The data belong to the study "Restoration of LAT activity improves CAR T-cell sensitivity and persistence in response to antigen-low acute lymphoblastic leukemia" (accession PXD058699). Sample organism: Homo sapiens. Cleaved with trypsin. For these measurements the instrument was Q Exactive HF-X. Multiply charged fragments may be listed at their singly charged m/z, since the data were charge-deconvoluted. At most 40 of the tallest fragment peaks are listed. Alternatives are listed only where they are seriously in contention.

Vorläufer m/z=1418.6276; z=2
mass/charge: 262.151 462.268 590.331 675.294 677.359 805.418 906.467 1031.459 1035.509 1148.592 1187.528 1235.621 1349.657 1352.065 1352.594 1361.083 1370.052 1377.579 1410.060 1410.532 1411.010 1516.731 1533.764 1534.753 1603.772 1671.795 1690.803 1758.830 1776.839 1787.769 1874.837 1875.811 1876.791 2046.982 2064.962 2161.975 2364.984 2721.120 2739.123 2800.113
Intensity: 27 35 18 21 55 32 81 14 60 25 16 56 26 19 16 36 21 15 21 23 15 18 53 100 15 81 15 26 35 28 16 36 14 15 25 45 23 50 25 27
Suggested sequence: SQSSEGVSSLSSS[+79.9663]PSNSLETQSQSLSR
How sure: likely
Other contenders: SQSSEGVSSLS[+79.9663]SSPSNSLETQSQSLSR - unlikely; SQSSEGVSSLSS[+79.9663]SPSNSLETQSQSLSR - unlikely
The fragments leave the site open.
Protein match: Ubiquitin conjugation factor E4 B (UBE4B, O95155)
Measured neutral mass: 2835.241 Da
Peaks accounted for for the leading candidate:
m/z 262.151: y2
m/z 462.268: y4
m/z 590.331: y5
m/z 675.294: b7
m/z 677.359: y6
m/z 805.418: y7
m/z 906.467: y8
m/z 1031.459: b11-18
m/z 1035.509: y9
m/z 1148.592: y10
m/z 1235.621: y11
m/z 1349.657: y12
m/z 1516.731: y14-17
m/z 1533.764: y14
m/z 1776.839: y17-98
m/z 1787.769: y16
m/z 1874.837: y17
m/z 2161.975: y20